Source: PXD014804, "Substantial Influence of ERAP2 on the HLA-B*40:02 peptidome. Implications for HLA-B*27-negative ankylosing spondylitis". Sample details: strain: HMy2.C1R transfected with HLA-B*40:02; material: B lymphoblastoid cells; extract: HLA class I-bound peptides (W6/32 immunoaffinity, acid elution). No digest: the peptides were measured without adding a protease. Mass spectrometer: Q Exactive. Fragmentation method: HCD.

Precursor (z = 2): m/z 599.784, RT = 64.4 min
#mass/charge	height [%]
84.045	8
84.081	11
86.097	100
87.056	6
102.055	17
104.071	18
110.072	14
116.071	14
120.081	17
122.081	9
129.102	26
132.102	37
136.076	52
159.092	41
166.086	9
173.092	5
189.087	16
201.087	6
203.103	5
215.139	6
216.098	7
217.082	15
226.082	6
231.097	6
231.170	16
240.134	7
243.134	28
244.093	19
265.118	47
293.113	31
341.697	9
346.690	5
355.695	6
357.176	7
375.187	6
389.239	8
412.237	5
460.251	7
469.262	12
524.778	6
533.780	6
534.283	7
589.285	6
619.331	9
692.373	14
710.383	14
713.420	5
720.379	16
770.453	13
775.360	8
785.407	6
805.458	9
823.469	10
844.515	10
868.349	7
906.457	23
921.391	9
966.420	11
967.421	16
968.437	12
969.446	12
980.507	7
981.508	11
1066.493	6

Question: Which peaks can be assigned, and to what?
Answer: 84.045 = immonium E-H2O, 84.081 = immonium K-NH3, 86.097 = immonium L/I, 102.055 = immonium E, 132.102 = y1, 136.076 = immonium Y, 159.092 = immonium W, 203.103 = int TT, 231.097 = int TE, 243.134 = y2-H2O, 265.118 = a2, 293.113 = b2, 389.239 = y3, 619.331 = y5, 720.379 = y6, 906.457 = y7, 921.391 = b7-NH3

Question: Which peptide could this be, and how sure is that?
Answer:
#1 YEWTTEKEL (99%)